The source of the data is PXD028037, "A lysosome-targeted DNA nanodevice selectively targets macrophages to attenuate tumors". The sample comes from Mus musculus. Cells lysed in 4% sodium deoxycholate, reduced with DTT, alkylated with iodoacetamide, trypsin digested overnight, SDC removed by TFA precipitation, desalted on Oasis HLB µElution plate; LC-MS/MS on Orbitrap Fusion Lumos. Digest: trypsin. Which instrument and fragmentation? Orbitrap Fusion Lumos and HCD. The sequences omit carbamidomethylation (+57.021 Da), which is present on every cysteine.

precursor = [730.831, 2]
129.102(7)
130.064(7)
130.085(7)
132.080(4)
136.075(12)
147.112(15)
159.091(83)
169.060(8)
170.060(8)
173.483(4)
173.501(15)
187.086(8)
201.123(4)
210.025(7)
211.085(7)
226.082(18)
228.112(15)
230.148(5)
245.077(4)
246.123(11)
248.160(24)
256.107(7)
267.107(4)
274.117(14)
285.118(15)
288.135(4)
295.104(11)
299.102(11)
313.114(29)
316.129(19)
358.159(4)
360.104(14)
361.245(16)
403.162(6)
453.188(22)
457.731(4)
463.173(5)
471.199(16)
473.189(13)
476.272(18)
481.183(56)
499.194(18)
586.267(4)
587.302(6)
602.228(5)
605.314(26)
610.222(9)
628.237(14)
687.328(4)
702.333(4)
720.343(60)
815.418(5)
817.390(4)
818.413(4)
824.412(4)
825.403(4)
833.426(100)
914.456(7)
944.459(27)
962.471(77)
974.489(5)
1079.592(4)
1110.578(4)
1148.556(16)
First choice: AN(-17.03)GSWELDEDLTK
Confidence in the match: 70%
Interpreted peaks:
- 833.426: y7
- 159.091: imm W
- 962.471: y8
- 720.343: y6
- 481.183: b5-H2O
- 313.114: b4
- 944.459: y8-H2O
- 605.314: y5
- 248.160: y2
- 316.129: WE internal
- 226.082: b3
- 476.272: y4
- 499.194: b5
- 471.199: a5
- 361.245: y3
- 1148.556: y9
- 285.118: a4
- 147.112: y1
- 274.117: SW internal
- 628.237: b6
- 360.104: DED internal
- 473.189: LDED internal
- 246.123: SW-CO internal
- 295.104: b4-H2O
- 610.222: b6-H2O
- 169.060: b2
- 129.102: y1-H2O
- 130.085: y1-NH3
- 256.107: SW-H2O internal
- 403.162: SWE internal
- 587.302: y5-H2O
- 230.148: y2-H2O
- 815.418: y7-H2O
- 245.077: DE internal
- 288.135: WE-CO internal
- 358.159: ELD internal
- 702.333: y6-H2O